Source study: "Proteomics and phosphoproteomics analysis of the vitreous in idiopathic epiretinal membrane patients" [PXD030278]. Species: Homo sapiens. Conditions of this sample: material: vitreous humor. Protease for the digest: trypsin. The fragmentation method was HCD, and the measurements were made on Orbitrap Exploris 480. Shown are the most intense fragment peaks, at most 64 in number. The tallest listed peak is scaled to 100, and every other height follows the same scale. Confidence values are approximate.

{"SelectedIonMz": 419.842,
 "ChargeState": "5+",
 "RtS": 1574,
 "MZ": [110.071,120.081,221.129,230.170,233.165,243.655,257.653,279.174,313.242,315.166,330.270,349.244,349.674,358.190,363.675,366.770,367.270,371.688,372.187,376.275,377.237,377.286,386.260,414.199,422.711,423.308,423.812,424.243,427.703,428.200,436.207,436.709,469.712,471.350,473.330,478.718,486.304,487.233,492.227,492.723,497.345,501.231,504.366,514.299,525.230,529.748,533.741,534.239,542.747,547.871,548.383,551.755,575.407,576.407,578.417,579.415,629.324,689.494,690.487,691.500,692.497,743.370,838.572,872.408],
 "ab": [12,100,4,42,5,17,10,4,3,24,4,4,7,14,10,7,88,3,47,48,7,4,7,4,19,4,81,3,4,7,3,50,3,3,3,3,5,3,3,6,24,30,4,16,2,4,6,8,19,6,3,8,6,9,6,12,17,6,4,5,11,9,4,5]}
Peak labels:
- 376.275: y1+ +K[TMT6plex]
- 367.270: y2++ +K[TMT6plex]
- 423.812: y3++ +L
- 497.345: y4++ +F
- 547.871: y5++ +T
- 377.237: b1+ +[TMT6plex]-F
- 514.299: b2+ +H
- 257.653: b2++
- 629.324: b3+ +D
- 315.166: b3++
- 743.370: b4+ +N
- 372.187: b4++
- 872.408: b5+ +E
- 436.709: b5++
- 501.231: b6++ +E
- 551.755: b7++ +T
- 363.675: b4-NH3++
- 427.703: b5-H2O++
- 428.200: b5-NH3++
- 492.227: b6-H2O++
- 542.747: b7-H2O++
- 349.244: a1+
- 486.304: a2+
- 471.350: int LK[TMT6plex]
- 110.071: imm(H)
- 120.081: imm(F)
- 230.170: intact tag
Top candidate: [TMT6plex]-FHDNEETFLK[TMT6plex]K[TMT6plex] [0.99]
PTMs: a TMT 6/10/11-plex tag on the N-terminus, a TMT 6/10/11-plex tag on K10 and a TMT 6/10/11-plex tag on K11
Elemental formula: C88[13C]12H154N19[15N]3O26
Monoisotopic mass: 2094.1718 Da
Bond coverage: 10 of 10
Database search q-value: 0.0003
Source protein: Albumin (ALB, P02768)
Residues whose order the peaks leave open: none